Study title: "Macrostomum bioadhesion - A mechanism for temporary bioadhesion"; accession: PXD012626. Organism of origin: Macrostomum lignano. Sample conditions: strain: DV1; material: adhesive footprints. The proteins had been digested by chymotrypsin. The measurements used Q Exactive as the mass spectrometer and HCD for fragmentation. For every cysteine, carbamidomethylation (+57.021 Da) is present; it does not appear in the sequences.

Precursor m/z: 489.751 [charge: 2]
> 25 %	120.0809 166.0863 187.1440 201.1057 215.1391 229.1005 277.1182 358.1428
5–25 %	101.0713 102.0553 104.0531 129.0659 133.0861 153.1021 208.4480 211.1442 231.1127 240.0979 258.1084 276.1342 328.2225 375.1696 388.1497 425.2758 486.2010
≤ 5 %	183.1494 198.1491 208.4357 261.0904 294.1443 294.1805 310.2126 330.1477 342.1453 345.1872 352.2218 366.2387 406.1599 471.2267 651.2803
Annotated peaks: y1 +F 166.0863; y2 +Q 294.1443; y5 +PME 651.2803; b2 +TL 215.1391; b3 +L 328.2225; b4 +P 425.2758; y2-H2O 276.1342; y2-NH3 277.1182; y3-NH3 406.1599; b3-H2O 310.2126; a2 187.1440; int. LP-CO 183.1494; int. PM-CO 201.1057; int. LP 211.1442; int. PM 229.1005; int. EQ-H2O 240.0979; int. EQ 258.1084; int. ME 261.0904; int. PME 358.1428; int. LPME 471.2267; int. PMEQ 486.2010; Q immonium 101.0713; E immonium 102.0553; M immonium 104.0531; F immonium 120.0809
Possible peptides:
1. TLLPMEQF: 99%
Mods: none
Elemental formula: C45H71N9O13S
Calculated mass: 977.4892 Da
Intensity explained: 84%
Backbone bonds with an ion: 5 of 7
Observed mass: 977.487 Da